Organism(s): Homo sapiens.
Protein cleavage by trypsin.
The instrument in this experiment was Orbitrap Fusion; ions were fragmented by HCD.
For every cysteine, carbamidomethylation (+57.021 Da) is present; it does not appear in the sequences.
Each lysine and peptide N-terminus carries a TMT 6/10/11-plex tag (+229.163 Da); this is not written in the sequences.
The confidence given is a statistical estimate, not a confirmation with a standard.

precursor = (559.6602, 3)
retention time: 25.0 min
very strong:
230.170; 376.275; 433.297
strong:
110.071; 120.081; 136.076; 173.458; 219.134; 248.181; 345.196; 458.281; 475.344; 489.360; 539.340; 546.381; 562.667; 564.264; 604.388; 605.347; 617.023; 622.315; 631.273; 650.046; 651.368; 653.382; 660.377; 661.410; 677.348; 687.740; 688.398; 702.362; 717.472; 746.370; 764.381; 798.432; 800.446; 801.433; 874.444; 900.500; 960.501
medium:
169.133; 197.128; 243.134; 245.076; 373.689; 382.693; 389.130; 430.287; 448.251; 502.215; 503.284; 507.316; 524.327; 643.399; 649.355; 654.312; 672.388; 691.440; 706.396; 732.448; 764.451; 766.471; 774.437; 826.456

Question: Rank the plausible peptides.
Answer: SCSISPVLEVK
Certainty: firm, 99%

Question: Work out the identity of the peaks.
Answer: 376.275 is y(1) | 475.344 is y(2) | 604.388 is y(3) | 717.472 is y(4) | 564.264 is b(3) | 677.348 is b(4) | 764.381 is b(5) | 960.501 is b(7) | 746.370 is b(5)-H2O | 649.355 is a(4) | 230.170 is intact tag

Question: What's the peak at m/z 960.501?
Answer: The peak at m/z 960.501 belongs to b(7), i.e. the first 7 residues (SCSISPV), charge 1+.

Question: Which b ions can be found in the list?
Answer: b3, b4, b5 and b7.

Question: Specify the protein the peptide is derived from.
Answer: SH3 domain-binding protein 4 (SH3BP4, Q9P0V3), residues 371 to 381.